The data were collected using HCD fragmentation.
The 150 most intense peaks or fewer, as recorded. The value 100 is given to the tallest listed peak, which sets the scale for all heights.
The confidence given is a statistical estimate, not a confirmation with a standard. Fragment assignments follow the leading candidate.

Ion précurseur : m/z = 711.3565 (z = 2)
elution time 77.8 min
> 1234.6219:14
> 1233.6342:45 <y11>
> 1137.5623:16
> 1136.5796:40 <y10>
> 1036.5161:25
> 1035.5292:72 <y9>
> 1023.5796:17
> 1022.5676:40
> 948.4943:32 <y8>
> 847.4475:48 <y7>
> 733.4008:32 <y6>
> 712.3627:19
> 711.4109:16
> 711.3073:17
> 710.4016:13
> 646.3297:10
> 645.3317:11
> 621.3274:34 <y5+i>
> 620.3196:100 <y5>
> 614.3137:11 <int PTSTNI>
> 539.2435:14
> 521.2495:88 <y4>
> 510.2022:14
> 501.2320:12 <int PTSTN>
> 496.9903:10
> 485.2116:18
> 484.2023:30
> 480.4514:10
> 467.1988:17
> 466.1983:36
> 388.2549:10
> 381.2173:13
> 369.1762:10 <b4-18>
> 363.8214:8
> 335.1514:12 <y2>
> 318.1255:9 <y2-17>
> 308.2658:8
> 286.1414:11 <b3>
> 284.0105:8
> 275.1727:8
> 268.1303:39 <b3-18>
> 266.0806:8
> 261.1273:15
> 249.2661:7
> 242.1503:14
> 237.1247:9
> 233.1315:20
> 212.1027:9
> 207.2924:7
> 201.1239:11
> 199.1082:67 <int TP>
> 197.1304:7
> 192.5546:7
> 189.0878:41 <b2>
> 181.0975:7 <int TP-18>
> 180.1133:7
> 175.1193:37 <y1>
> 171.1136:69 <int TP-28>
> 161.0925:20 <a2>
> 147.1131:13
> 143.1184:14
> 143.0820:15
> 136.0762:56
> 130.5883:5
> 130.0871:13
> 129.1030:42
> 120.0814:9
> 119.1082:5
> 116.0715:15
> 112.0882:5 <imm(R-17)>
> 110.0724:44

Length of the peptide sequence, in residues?
It has 13 residues.

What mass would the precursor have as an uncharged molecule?
Computed: 1420.698 Da. Method: (m/z − 1.00728) × 2.

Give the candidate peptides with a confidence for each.
STPTSTNIVSVC(cam)R - 0.99

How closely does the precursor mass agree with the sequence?
The calculated m/z comes out at 711.3563, for an error of +0.3 ppm.